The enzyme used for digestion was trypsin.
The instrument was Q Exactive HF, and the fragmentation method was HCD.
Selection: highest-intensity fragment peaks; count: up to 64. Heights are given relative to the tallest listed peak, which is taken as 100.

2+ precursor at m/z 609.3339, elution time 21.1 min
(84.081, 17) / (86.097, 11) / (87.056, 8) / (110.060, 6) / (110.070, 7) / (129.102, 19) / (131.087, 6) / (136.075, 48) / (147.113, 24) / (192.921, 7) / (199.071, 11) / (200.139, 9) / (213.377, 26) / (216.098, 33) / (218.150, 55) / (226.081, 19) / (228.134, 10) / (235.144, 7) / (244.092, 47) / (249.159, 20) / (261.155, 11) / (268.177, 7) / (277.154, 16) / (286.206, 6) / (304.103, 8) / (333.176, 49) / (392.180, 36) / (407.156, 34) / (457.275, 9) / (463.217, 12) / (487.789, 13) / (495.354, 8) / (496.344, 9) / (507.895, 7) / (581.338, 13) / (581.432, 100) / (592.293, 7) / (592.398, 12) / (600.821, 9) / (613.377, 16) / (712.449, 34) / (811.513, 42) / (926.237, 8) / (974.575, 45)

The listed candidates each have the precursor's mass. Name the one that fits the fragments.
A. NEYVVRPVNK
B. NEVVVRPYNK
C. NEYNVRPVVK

Choice A, NEYVVRPVNK.

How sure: 0.99
Labelled peaks: 84.081 -> Imm-K-NH3, 87.056 -> a1, 129.102 -> y1-H2O, 136.075 -> Imm-Y, 147.113 -> y1, 216.098 -> a2, 226.081 -> b2-H2O, 244.092 -> b2, 261.155 -> y2, 392.180 -> internal-EYV, 407.156 -> b3, 457.275 -> y4, 487.789 -> y8^2+, 600.821 -> prec-NH3^2+, 613.377 -> y5, 712.449 -> y6, 811.513 -> y7, 974.575 -> y8